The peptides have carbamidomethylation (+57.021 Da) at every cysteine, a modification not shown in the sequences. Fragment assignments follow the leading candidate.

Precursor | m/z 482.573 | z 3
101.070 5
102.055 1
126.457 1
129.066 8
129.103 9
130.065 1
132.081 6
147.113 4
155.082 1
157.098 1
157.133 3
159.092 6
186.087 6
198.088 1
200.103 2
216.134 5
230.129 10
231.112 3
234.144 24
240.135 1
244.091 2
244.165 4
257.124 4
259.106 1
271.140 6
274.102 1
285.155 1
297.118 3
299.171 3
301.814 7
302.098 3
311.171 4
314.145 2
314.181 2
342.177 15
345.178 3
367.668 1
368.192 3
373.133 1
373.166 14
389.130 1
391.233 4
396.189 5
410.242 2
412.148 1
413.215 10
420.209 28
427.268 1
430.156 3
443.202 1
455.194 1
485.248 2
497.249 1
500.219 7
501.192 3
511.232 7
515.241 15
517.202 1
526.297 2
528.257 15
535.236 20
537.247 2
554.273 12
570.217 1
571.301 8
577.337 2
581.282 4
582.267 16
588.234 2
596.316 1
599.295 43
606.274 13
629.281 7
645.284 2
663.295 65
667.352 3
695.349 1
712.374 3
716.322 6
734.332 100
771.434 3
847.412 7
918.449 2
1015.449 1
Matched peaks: 147.113 = y1; 234.144 = y2; 420.209 = y4; 535.236 = y5; 606.274 = y6; 663.295 = y7; 734.332 = y8; 367.668 = y8++; 847.412 = y9; 918.449 = y10; 528.257 = b5; 599.295 = b6; 712.374 = b7; 129.103 = y1-H2O; 216.134 = y2-H2O; 345.178 = y3-H2O; 645.284 = y7-H2O; 716.322 = y8-H2O; 511.232 = b5-NH3; 581.282 = b6-H2O; 582.267 = b6-NH3; 695.349 = b7-NH3; 230.129 = a2; 571.301 = a6; 101.070 = AG-CO internal; 129.066 = AG internal; 157.098 = GV internal; 186.087 = NA internal; 200.103 = AGA internal; 244.091 = GAD internal; 271.140 = GVN internal; 274.102 = GES internal; 285.155 = VNA internal; 299.171 = NAI internal; 302.098 = DGE internal; 342.177 = GVNA internal; 373.133 = ADGE internal; 389.130 = DGES internal; 102.055 = imm. E; 159.092 = imm. W
Sequence: AWGVNAIAGADGESK
Confidence: 99%
Modified residues: none; Elemental formula: C62H96N18O22; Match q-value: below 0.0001; Protein: Amidase domain-containing protein (SMACR_07005, A0A8S8ZT19); Location: 543-557; Protein's organism: Sordaria macrospora

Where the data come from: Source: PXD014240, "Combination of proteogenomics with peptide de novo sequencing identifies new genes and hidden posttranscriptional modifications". The sample comes from Sordaria macrospora. Experimental condition: strain: R19027 (wild type); genotype: wild type; genome: PRJNA391581; material: mycelium; time: 7 days; medium: BMM liquid medium; method: trypsin digestion, pH 8. Enzymatic digestion was performed using trypsin.